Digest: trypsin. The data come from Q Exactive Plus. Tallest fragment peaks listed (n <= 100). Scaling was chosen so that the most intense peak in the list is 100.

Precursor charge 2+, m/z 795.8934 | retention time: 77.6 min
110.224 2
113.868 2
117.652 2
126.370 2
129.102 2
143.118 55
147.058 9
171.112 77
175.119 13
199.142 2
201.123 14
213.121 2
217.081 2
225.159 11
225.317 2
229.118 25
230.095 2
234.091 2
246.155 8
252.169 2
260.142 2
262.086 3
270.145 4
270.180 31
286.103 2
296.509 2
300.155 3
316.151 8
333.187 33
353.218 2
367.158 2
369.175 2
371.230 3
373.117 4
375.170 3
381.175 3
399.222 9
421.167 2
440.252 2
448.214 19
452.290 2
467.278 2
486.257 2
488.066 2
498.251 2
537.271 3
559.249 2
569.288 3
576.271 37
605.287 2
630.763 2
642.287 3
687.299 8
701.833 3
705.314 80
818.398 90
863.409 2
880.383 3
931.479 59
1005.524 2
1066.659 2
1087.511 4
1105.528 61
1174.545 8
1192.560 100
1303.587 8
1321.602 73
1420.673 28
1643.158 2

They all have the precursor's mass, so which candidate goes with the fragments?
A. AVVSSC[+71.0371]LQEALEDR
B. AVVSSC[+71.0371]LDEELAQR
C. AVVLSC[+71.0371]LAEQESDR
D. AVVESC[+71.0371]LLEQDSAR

Selected: D, AVVESC[+71.0371]LLEQDSAR. Matched ions (b and y): 5 for A, 5 for B, 5 for C and 16 for D.

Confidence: strong
Peak labels:
mz,ion
175.119,y1
246.155,y2
333.187,y3
448.214,y4
576.271,y5
705.314,y6
818.398,y7
931.479,y8
1105.528,y9
1192.560,y10
1321.602,y11
1420.673,y12
171.112,b2
270.180,b3
399.222,b4
486.257,b5
559.249,y5-NH3
687.299,y6-H2O
1087.511,y9-H2O
1174.545,y10-H2O
1303.587,y11-H2O
701.833,y12-H2O^2+
252.169,b3-H2O
642.287,b6-H2O
143.118,a2
371.230,a4
199.142,internal-VV
201.123,internal-VE-CO
217.081,internal-ES
229.118,internal-VE
234.091,internal-SC[+71.0371]-CO
262.086,internal-SC[+71.0371]
316.151,internal-VES
375.170,internal-SC[+71.0371]L